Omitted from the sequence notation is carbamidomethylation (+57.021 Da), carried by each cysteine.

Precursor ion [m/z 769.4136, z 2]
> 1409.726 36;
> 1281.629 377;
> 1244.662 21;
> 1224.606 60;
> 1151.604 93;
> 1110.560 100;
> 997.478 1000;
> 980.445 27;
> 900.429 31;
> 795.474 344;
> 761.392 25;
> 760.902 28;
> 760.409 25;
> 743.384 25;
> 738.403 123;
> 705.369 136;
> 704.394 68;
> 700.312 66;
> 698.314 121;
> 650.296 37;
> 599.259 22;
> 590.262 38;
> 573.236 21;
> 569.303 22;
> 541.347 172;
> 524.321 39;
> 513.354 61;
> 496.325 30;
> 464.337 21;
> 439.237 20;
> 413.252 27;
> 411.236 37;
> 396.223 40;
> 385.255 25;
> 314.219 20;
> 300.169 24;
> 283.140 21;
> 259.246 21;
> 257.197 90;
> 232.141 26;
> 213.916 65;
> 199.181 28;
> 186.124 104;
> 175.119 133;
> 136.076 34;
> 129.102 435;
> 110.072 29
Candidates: {"KKGNLPSITCTYR": 0.99}
Molecular formula: C66H112N20O20S
Bonds covered: 10 of 12
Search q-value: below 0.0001
Source protein: Secreted protein (DPMN_123999, A0A9D4GVC5)
Protein positions: 59-71
Measured neutral mass: 1536.813 Da
Order not fixed by the main ion series: S7-I8, T11-Y12
Peak annotations:
m/z 175.119: y(1)
m/z 439.237: y(3)
m/z 599.259: y(4)
m/z 700.312: y(5)
m/z 900.429: y(7)
m/z 997.478: y(8)
m/z 1110.560: y(9)
m/z 1224.606: y(10)
m/z 1281.629: y(11)
m/z 1409.726: y(12)
m/z 705.369: y(12)++
m/z 257.197: b(2)
m/z 314.219: b(3)
m/z 541.347: b(5)
m/z 980.445: y(8)-NH3
m/z 411.236: b(4)-NH3
m/z 524.321: b(5)-NH3
m/z 513.354: a(5)
m/z 760.409: p-H2O++
m/z 760.902: p-NH3++
m/z 186.124: int(KG)
m/z 300.169: int(KGN)
m/z 413.252: int(KGNL)
m/z 136.076: Imm-Y

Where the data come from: The sample originates from Dreissena polymorpha. Digestion enzyme: trypsin. Source instrument: Q Exactive.